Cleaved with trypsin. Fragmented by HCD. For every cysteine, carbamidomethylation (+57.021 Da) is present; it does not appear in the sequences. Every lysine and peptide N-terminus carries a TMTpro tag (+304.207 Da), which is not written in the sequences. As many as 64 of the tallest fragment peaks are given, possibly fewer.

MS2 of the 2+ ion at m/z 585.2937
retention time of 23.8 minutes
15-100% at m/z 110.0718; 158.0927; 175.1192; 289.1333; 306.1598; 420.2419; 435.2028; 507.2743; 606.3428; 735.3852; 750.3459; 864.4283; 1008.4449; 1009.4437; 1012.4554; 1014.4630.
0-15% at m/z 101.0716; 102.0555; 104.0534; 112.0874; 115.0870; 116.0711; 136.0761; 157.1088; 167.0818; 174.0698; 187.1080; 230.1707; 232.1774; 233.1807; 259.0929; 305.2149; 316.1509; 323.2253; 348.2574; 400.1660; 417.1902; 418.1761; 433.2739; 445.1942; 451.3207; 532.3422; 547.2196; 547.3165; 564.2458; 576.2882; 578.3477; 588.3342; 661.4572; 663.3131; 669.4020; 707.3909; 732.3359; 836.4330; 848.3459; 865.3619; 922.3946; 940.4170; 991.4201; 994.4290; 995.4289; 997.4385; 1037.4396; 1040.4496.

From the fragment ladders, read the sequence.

The 2+ precursor ion, m/z 585.2937, has neutral mass 1168.573 Da.

y series (read from the C-terminus; start 19.018, water plus a proton):
y1 175.1192: +156.1014 = R
y2 306.1598: +131.0406 = M
y3 435.2028: +129.0430 = E
y4 564.2458: +129.0430 = E
y5 663.3131: +99.0673 = V
y6 750.3459: +87.0328 = S
MH+ exceeds the last y ion by 419.23, corresponding to D with the terminal +304.21

For the b series, read from the N-terminus and start from a proton (1.007):
b1 420.2419: +419.2346 = D with the terminal +304.21
b2 507.2743: +87.0324 = S
b3 606.3428: +99.0685 = V
b4 735.3852: +129.0424 = E
b5 864.4283: +129.0431 = E
Spacing between the final b ion and MH+ minus water: 287.14 = a mass that would fit M + R, or T + W

The matched sequence, DSVEEMR, has a theoretical mass of 1168.572 Da.

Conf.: very high
Annotation: y6 750.3459 | y2 306.1598 | y1 175.1192 | b4 735.3852 | b5 864.4283 | y3 435.2028 | y1-NH3 158.0927 | b3 606.3428 | b1 420.2419 | y2-NH3 289.1333 | b2 507.2743 | Imm-E 102.0555 | Imm-M 104.0534 | Imm-R-NH3 112.0874 | cleaved tag 305.2149 | EE internal 259.0929 | a3 578.3477 | a5 836.4330 | SVEE internal 445.1942 | a4 707.3909 | y6-H2O 732.3359 | y5 663.3131 | y4 564.2458 | p-H2O++ 576.2882 | SVE internal 316.1509 | SV internal 187.1080 | y3-NH3 418.1761 | y1-H2O 157.1088 | y3-H2O 417.1902 | y4-NH3 547.2196 | b3-H2O 588.3342